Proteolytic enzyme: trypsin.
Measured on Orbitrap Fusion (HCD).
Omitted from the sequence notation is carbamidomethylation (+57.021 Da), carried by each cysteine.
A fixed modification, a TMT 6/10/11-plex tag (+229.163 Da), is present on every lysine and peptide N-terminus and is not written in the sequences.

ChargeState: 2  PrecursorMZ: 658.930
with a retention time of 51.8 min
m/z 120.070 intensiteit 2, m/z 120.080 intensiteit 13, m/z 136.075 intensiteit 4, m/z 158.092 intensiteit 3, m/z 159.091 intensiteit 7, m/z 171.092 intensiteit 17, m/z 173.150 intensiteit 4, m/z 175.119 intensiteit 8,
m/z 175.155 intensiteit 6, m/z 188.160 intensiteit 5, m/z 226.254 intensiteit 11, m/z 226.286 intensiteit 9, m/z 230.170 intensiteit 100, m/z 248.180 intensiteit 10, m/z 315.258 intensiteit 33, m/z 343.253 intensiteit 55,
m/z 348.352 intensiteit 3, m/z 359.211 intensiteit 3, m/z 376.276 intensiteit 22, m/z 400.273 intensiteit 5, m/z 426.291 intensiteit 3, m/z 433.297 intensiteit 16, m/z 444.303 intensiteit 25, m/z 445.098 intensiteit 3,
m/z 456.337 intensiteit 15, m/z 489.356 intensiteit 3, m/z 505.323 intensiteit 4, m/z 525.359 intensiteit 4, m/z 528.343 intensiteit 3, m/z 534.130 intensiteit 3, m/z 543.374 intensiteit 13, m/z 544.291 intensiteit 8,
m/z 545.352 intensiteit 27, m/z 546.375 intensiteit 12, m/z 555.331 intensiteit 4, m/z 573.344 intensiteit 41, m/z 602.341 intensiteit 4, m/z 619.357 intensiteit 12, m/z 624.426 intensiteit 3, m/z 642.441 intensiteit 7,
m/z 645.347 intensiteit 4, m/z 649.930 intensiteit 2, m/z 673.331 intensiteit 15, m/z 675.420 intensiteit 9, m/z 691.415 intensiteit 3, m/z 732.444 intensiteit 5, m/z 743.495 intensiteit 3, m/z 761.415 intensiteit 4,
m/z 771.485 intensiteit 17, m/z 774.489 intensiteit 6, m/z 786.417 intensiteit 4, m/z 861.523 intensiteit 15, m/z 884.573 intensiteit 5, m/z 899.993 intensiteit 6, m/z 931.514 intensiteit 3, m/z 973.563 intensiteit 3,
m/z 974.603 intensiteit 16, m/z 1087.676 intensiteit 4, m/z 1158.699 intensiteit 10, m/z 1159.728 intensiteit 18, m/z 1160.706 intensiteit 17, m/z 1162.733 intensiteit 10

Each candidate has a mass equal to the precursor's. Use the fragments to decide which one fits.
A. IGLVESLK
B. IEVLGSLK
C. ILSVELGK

The answer is ILSVELGK, option C. The matched b and y ions number 5 for A, 4 for B and 13 for C.

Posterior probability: 0.99
Marked peaks: 230.170 [cleaved tag], 315.258 [a1], 343.253 [b1], 376.276 [y1], 433.297 [y2], 456.337 [b2], 525.359 [b3-H2O], 543.374 [b3], 546.375 [y3], 624.426 [b4-H2O], 642.441 [b4], 649.930 [precursor-H2O++], 675.420 [y4], 771.485 [b5], 774.489 [y5], 861.523 [y6], 884.573 [b6], 974.603 [y7]